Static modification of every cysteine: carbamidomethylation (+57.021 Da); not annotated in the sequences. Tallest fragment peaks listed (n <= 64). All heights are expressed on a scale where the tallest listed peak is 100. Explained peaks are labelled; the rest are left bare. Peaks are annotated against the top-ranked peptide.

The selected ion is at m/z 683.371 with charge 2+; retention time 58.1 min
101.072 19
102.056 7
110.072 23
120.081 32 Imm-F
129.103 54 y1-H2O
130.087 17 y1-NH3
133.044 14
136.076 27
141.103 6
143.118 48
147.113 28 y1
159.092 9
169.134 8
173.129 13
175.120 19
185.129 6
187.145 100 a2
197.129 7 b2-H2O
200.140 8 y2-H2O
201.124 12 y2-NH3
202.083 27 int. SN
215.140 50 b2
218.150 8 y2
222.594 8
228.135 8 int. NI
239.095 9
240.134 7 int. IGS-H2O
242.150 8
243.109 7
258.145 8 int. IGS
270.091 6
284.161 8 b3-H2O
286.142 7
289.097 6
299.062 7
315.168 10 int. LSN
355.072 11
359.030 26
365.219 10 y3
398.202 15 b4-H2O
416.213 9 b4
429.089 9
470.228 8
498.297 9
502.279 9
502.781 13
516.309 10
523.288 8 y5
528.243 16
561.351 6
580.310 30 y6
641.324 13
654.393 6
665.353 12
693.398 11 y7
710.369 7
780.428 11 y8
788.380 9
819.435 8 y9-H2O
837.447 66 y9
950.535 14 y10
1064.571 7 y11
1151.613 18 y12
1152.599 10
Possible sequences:
1) TLSNIGSIGGTFAK	99%
Bonds covered: 11 of 13 | Protein: Lipoamide acyltransferase component of branched-chain alpha-keto acid dehydrogenase complex, mitochondrial (DBT, P11182) | Protein positions: 397-410 | Residues whose order the peaks leave open: T1-L2, G10-T11

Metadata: Organism of origin: Homo sapiens. MS2 fragmentation method: HCD.